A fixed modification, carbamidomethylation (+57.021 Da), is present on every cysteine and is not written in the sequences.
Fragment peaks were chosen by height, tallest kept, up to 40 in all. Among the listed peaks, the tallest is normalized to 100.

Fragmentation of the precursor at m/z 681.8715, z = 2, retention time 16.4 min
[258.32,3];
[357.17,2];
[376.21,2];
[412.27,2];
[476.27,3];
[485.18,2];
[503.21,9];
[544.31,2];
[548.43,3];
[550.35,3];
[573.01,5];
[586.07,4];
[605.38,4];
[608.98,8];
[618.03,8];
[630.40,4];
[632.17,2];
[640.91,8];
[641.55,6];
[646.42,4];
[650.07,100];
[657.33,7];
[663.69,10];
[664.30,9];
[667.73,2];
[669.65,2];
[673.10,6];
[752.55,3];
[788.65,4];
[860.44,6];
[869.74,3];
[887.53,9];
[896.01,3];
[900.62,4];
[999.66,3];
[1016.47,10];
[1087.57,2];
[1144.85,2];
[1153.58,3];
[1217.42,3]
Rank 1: AM(ox)KEVLGDKVEK
Probability: 99%
Calculated mass: 1361.7225 Da | Error: +4.4 ppm | Bonds covered: 7 of 11 | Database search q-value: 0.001 | Protein match: Heat shock protein 83 (HSP83, P12861) | Protein's organism: Trypanosoma brucei | Residues the ladder does not order: L6-D8, K9-V10, E11-K12
Ion assignments: y_4 (503.21) | y_7 +LGD (788.65) | y_8 +V (887.53) | y_9 +E (1016.47) | y_10 +K (1144.85) | y_10²⁺ (573.01) | y_11²⁺ +M(ox) (646.42) | b_4 (476.27) | b_8 (860.44) | b_10 +KV (1087.57) | y_3-H2O (357.17) | y_6-H2O (657.33) | y_9-NH3 (999.66)

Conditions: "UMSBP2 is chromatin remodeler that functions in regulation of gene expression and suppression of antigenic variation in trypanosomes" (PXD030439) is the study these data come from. Sample: Trypanosoma brucei. Experimental condition: material: cell lysate; treatment: affinity pull-down with TbUMSBP2 bait; extract: high-salt eluate, SDS-PAGE gel band, tryptic digest. The peptides result from digestion with trypsin. These are CID spectra acquired on LTQ Orbitrap. Expect fragment mass errors of up to 0.5 m/z.